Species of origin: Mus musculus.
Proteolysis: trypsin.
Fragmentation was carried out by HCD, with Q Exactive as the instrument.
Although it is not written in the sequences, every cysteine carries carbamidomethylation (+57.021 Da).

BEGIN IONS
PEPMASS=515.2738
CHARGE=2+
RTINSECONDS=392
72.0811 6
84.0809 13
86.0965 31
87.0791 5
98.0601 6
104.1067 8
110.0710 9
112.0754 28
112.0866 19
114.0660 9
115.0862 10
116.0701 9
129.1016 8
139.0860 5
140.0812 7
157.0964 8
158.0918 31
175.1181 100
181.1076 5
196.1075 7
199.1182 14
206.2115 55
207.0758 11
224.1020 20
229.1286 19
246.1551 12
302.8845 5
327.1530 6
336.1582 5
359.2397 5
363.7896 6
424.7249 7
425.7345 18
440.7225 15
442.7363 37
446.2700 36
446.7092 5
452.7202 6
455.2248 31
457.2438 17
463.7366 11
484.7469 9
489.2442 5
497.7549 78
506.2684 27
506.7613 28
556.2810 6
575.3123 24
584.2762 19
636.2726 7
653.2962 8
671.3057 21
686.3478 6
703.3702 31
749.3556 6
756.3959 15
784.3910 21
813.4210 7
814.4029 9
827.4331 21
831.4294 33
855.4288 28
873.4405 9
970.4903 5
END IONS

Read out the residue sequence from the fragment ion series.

The precursor m/z of 515.2738 at charge 2+ translates to a neutral mass of 1028.533 Da.

Here is the y series, read from the C-terminus and starting from water plus a proton (19.018):
y1 175.1181: +156.1003 = R
y2 246.1551: +71.0370 = A
y3 359.2397: +113.0846 = L/I
y4 446.2700: +87.0303 = S
y5 575.3123: +129.0423 = E
y6 703.3702: +128.0579 = Q
y7 831.4294: +128.0592 = Q
Gap between the last y ion and the whole peptide (MH+): 198.11 = a gap, perhaps P + T

Reading from the N-terminal end, the b series starts at a proton (1.007):
b 199.1182: +198.1109 = a gap, perhaps P + T
b 584.2762: +385.1580 = a gap (residues unknown)
b 671.3057: +87.0295 = S
b 784.3910: +113.0853 = L/I
b 855.4288: +71.0378 = A
From the final b ion to the whole peptide (MH+ minus water): 156.10 = R

These singly charged ions give only part of the sequence: <198.1109>QQESLAR. Each L may be isoleucine.

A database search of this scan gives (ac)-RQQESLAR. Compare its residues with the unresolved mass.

(ac)-R weighs 198.112, for the gap of 198.1109.
Whole peptide: calculated 1028.536 Da, measured 1028.533.

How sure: probable, 90%
Peak annotations: 86.10 immonium L/I; 112.09 immonium R-NH3; 158.09 y1-NH3; 175.12 y1; 199.12 b1; 229.13 y2-NH3; 246.16 y2; 327.15 b5-H2O++; 336.16 b5++; 359.24 y3; 446.27 y4; 506.27 prec-H2O++; 506.76 prec-NH3++; 556.28 a4; 575.31 y5; 584.28 b4; 653.30 b5-H2O; 671.31 b5; 686.35 y6-NH3; 703.37 y6; 756.40 a6; 784.39 b6; 813.42 y7-H2O; 814.40 y7-NH3; 827.43 a7; 831.43 y7; 855.43 b7